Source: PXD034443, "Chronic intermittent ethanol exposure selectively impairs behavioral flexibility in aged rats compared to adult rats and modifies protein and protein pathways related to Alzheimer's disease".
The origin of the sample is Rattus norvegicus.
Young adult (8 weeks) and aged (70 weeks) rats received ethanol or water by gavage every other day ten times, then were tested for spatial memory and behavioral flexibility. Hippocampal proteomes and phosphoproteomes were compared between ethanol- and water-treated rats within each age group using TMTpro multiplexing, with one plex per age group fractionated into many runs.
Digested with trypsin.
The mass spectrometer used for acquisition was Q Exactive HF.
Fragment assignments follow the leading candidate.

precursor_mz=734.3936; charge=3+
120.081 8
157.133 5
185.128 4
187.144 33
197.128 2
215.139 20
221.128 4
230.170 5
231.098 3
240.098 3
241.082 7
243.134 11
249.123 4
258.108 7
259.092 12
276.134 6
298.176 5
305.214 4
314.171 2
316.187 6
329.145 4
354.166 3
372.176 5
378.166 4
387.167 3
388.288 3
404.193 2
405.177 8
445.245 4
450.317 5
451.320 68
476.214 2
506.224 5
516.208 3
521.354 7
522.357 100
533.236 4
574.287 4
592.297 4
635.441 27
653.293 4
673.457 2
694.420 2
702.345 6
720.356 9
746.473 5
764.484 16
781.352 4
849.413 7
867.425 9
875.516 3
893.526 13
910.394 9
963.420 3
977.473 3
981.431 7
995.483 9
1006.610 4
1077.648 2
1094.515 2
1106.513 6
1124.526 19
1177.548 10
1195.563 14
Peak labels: 451.320 (y1 +K[TMTpro]), 522.357 (y2 +A), 635.441 (y3 +L), 764.484 (y4 +E), 893.526 (y5 +E), 1006.610 (y6 +L), 1077.648 (y7 +A), 215.139 (b2 +TI), 316.187 (b3 +T), 592.297 (b5 +FE), 720.356 (b6 +Q), 867.425 (b7 +F), 995.483 (b8 +Q), 1124.526 (b9 +E), 1195.563 (b10 +A), 746.473 (y4-H2O), 875.516 (y5-H2O), 197.128 (b2-H2O), 298.176 (b3-H2O), 445.245 (b4-H2O), 574.287 (b5-H2O), 702.345 (b6-H2O), 849.413 (b7-H2O), 977.473 (b8-H2O), 1106.513 (b9-H2O), 1177.548 (b10-H2O), 187.144 (a2), 157.133 (AL-CO internal), 185.128 (AL internal), 221.128 (TF-CO internal), 231.098 (EE-CO internal), 240.098 (EQ-H2O internal), 241.082 (EE-H2O internal), 243.134 (LE internal), 249.123 (TF internal), 258.108 (EQ internal), 259.092 (EE internal), 276.134 (QF internal), 314.171 (EAL internal), 329.145 (QEA internal), 354.166 (LEE-H2O internal), 372.176 (LEE internal), 378.166 (TFE internal), 387.167 (FEQ-H2O internal), 404.193 (QFQ internal), 405.177 (FEQ internal), 476.214 (FQEA internal), 506.224 (TFEQ internal), 533.236 (EQFQ internal), 120.081 (F immonium), 305.214 (whole tag)
Hits: {"TITFEQFQEALEELAK[TMTpro]": "99%"}
Theoretical neutral mass: 2200.1588 Da; Precursor error: +0.1 ppm; Explained intensity: 90%; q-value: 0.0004; Neutral mass: 2200.159 Da